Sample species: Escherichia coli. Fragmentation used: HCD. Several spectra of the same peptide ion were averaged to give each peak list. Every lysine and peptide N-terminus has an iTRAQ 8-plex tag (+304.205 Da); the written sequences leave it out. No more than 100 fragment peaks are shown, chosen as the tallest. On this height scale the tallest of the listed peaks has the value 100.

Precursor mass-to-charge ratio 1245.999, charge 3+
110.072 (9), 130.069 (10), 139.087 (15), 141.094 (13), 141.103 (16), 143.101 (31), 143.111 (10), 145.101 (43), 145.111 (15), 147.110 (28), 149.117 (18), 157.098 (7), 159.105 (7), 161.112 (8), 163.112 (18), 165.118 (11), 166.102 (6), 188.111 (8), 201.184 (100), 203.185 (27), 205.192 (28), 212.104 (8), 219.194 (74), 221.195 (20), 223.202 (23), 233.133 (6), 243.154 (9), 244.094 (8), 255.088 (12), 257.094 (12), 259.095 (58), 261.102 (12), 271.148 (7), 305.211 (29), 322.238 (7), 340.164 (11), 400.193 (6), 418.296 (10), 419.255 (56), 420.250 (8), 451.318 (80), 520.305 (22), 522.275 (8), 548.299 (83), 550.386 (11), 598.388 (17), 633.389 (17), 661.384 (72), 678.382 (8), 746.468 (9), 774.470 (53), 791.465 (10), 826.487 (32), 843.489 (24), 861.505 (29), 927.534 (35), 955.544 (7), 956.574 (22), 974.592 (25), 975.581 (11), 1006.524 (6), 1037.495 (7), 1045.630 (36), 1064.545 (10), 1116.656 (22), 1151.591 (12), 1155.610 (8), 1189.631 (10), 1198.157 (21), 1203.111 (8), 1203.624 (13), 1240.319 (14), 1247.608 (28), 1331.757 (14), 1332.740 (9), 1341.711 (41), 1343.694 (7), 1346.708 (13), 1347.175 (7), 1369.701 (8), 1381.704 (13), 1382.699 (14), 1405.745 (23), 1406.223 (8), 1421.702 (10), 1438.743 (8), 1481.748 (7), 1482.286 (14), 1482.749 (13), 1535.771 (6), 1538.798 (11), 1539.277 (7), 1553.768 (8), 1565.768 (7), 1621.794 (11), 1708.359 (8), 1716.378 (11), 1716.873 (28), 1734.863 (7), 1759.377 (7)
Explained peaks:
451.318: y(1)
598.388: y(2)
826.487: y(4)
927.534: y(5)
1341.711: y(9)
1553.768: y(11)
1203.111: y(19)^2+
1381.704: y(23)^2+
1481.748: y(25)^2+
419.255: b(1)
548.299: b(2)
661.384: b(3)
774.470: b(4)
861.505: b(5)
974.592: b(6)
1045.630: b(7)
1116.656: b(8)
1331.757: b(10)
1198.157: b(20)^2+
1438.743: y(10)-H2O
1535.771: y(11)-H2O
843.489: b(5)-H2O
956.574: b(6)-H2O
1189.631: b(20)-NH3^2+
520.305: a(2)
633.389: a(3)
746.468: a(4)
1240.319: precursor-NH3^3+
157.098: internal GV
212.104: internal PN
340.164: internal PNQ
305.211: whole tag
975.581: b(6) iso1
1203.624: y(19)^2+ iso1
1332.740: b(10) iso1
Peptide call: NELLSLAAQSPNQVTGVRPN[Deamidated]GLEDTPMFK
Match confidence: very strong, 98%
Alternative assignments: none close
Modifications: deamidation on N20
Molecular formula: C149[13C]14H267N43[15N]2O52S
Matched intensity: 46%
Bond coverage: 15 of 28
Source protein: Multidrug resistance protein MdtF (mdtF, P37637)
Position in protein: 698-726